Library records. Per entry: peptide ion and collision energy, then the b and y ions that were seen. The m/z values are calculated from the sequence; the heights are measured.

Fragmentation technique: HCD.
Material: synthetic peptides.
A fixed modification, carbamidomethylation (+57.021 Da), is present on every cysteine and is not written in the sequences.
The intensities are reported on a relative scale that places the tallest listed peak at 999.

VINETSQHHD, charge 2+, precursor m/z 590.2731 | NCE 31
213.160 <240> [b2] 271.104 <280> [y2] 408.163 <210> [y3] 484.197 <280> [y8++]
540.739 <150> [y9++] 623.253 <200> [y5] 724.301 <200> [y6] 853.344 <210> [y7]
967.386 <999> [y8]

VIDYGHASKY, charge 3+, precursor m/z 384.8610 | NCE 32
182.081 <912> [y1] 213.160 <217> [b2] 303.156 <478> [y5++] 310.176 <326> [y2]
331.666 <521> [y6++] 397.208 <326> [y3] 413.198 <543> [y7++] 468.245 <652> [y4]
470.712 <500> [y8++] 527.254 <65> [y9++] 605.304 <369> [y5] 662.326 <999> [y6]
825.389 <391> [y7] 940.416 <543> [y8]

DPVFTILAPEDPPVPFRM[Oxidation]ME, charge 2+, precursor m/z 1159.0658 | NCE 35
213.087 <170> [b2] 312.155 <669> [b3] 459.224 <360> [b4] 560.271 <559> [b5]
582.237 <20> [y4] 673.356 <290> [b6] 730.831 <30> [y12++] 786.440 <270> [b7]
826.359 <230> [y6] 857.477 <170> [b8] 1022.480 <20> [y8] 1101.552 <20> [y19++]
1119.533 <999> [y9] 1234.559 <10> [y10]

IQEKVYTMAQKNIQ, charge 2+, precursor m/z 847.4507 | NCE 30
147.076 <470> [y1] 242.150 <799> [b2] 260.160 <260> [y2] 371.193 <509> [b3]
374.203 <100> [y3] 499.287 <240> [b4] 502.298 <470> [y4] 532.776 <50> [b9++]
598.356 <849> [b5] 630.357 <210> [y5] 660.853 <120> [b11++] 662.358 <130> [y11++]
701.394 <290> [y6] 717.874 <999> [b12++] 726.879 <160> [y12++] 761.419 <390> [b6]
774.416 <639> [b13++] 790.909 <60> [y13++] 832.435 <200> [y7] 862.467 <160> [b7]
933.482 <360> [y8] 993.507 <160> [b8] 1064.544 <220> [b9] 1096.546 <509> [y9]
1192.603 <290> [b10] 1195.614 <230> [y10] 1320.698 <140> [b11] 1323.709 <90> [y11]
1434.741 <100> [b12] 1452.752 <180> [y12] 1547.825 <50> [b13]

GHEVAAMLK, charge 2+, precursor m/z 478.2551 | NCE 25
147.113 <240> [y1] 195.088 <869> [b2] 260.197 <130> [y2] 324.130 <310> [b3]
391.237 <60> [y3] 423.199 <80> [b4] 449.744 <220> [y8++] 462.274 <70> [y4]
494.236 <60> [b5] 533.312 <160> [y5] 565.273 <180> [b6] 632.380 <370> [y6]
696.313 <250> [b7] 761.423 <999> [y7] 809.397 <150> [b8]